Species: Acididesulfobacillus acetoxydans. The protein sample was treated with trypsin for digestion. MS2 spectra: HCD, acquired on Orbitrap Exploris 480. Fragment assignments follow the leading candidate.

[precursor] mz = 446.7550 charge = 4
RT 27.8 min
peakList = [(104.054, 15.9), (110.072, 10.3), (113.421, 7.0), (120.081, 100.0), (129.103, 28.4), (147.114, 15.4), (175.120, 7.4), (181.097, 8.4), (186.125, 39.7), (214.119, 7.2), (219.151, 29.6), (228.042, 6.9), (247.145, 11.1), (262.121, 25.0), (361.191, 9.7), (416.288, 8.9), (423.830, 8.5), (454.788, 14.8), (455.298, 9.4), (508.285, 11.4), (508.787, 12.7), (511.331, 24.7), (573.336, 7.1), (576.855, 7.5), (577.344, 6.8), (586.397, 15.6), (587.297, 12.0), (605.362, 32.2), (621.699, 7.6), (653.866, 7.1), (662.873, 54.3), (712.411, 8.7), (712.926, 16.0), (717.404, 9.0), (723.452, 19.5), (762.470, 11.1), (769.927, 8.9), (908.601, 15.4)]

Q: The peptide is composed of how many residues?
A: Number of residues: 17.

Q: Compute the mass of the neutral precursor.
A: Evaluating 4 × (m/z − 1.00728) gives 1782.991 Da.

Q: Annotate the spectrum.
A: 104.054 = imm(M), 110.072 = imm(H), 120.081 = imm(F), 129.103 = y1-H2O, 147.114 = y1, 186.125 = internal GK, 214.119 = internal NV, 219.151 = a2, 247.145 = b2, 262.121 = internal FN, 361.191 = b3, 416.288 = y4, 454.788 = y9++, 511.331 = y10++, 576.855 = y11++, 586.397 = y6, 605.362 = y12++, 653.866 = y13-H2O++, 662.873 = y13++, 712.411 = y14++, 723.452 = y7

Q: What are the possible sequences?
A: VFNVDGMLGKHGIVGIK
Conf.: high, 99%

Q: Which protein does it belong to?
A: Peptidase S11 D-alanyl-D-alanine carboxypeptidase 1 (DEACI_0303, A0A8S0X190), residues 247 to 263.

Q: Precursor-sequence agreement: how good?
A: Calculation gives m/z 446.7526, hence an error of +5.3 ppm.

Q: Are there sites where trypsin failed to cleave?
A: Uncut after K10; total 1.